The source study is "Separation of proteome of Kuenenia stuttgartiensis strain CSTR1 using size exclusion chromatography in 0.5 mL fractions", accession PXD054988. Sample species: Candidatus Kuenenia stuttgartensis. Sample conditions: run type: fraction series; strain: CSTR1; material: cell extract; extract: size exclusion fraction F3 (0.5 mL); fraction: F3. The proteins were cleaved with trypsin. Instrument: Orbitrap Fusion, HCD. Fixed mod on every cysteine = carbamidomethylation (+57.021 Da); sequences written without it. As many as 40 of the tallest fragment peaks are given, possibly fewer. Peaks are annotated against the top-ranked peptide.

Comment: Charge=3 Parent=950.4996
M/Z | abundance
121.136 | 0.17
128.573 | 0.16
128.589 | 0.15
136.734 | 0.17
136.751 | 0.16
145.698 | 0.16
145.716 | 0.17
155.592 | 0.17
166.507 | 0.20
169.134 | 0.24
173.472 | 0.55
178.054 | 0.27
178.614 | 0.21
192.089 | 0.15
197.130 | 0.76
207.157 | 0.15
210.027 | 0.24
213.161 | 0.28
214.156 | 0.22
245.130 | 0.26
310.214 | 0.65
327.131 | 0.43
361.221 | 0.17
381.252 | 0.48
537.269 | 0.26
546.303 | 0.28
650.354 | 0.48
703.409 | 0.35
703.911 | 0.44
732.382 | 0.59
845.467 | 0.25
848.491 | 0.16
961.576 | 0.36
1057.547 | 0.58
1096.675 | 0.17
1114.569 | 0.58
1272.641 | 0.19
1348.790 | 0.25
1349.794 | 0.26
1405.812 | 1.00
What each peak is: 1405.812 b13; 732.382 y6; 1057.547 y9; 1114.569 y10; 650.354 internal-PNDPII; 327.131 internal-PND; 961.576 b9; 546.303 y5; 213.161 b2; 537.269 internal-PNDPI; 845.467 y7; 1272.641 y12; 361.221 y3; 848.491 b8
Likeliest peptide: LVVPNDPIIPFISGDGTGPDIWNASVR
Chance of being right: 90%
Modified residues: none
Formula: C130H201N33O39
Calculated monoisotopic mass: 2848.4759 Da
Precursor mass error: +0.4 ppm
Share of listed intensity explained: 44%
Cleavages seen: 11 of 26
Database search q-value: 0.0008
Protein match: Isocitrate dehydrogenase [NADP] (icdA, Q1Q2X7)
Residues: 31-57
Precursor neutral mass: 2848.477 Da